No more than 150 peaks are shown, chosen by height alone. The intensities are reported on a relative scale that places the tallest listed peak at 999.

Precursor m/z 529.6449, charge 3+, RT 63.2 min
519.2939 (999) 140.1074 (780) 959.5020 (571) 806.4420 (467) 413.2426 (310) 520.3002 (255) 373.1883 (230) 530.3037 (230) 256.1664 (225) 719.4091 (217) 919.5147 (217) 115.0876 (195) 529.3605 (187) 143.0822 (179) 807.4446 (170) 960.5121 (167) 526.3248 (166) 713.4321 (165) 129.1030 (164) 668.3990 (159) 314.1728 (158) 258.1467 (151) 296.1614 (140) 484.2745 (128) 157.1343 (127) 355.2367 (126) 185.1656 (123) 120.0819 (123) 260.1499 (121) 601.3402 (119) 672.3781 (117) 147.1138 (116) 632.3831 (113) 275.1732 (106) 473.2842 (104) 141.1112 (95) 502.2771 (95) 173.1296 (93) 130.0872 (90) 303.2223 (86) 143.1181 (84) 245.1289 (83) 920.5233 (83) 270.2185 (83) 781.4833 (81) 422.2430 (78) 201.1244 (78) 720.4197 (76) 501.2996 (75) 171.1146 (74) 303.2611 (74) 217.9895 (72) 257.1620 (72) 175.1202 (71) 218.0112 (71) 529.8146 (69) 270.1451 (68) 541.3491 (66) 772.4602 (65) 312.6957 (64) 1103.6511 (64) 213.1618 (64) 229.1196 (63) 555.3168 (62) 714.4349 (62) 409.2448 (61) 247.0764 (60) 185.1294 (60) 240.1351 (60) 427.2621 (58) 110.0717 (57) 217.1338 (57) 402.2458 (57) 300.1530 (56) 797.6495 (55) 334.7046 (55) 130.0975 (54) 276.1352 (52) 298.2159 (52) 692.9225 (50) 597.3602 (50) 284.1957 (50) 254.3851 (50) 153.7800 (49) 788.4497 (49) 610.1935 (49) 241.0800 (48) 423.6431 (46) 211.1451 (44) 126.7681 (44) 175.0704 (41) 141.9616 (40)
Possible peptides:
1) AAIVEK[Propionyl]LSSLPFQK: 90%
Mods: propionylation on K6 | Elemental formula: C74H123N17O21 | Calculated monoisotopic mass: 1585.9079 Da | Precursor mass error: +3.1 ppm | Matched intensity: 48% | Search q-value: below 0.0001 | Species: Homo sapiens
Annotation: {"147.1138": "y1", "275.1732": "y2", "422.2430": "y3", "519.2939": "y4", "260.1499": "y4 2+", "632.3831": "y5", "719.4091": "y6", "806.4420": "y7", "919.5147": "y8", "1103.6511": "y9", "143.0822": "b2", "256.1664": "b3", "355.2367": "b4", "484.2745": "b5", "668.3990": "b6", "334.7046": "b6 2+", "781.4833": "b7", "129.1030": "y1-H2O", "130.0872": "y1-NH3", "257.1620": "y2-H2O", "258.1467": "y2-NH3", "502.2771": "y4-NH3", "115.0876": "a2", "284.1957": "internal-AIV", "373.1883": "internal-PFQ", "413.2426": "internal-VEK[Propionyl]", "526.3248": "internal-IVEK[Propionyl]", "120.0819": "imm F", "520.3002": "y4 iso1", "807.4446": "y7 iso1", "920.5233": "y8 iso1"}

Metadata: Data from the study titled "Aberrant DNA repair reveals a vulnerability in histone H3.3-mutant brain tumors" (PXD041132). organism=Homo sapiens. Conditions of this sample: strain: U2OS; material: cells (histone gel bands from total extract). enzyme=trypsin. Instrument: Q Exactive HF (fragmentation by HCD).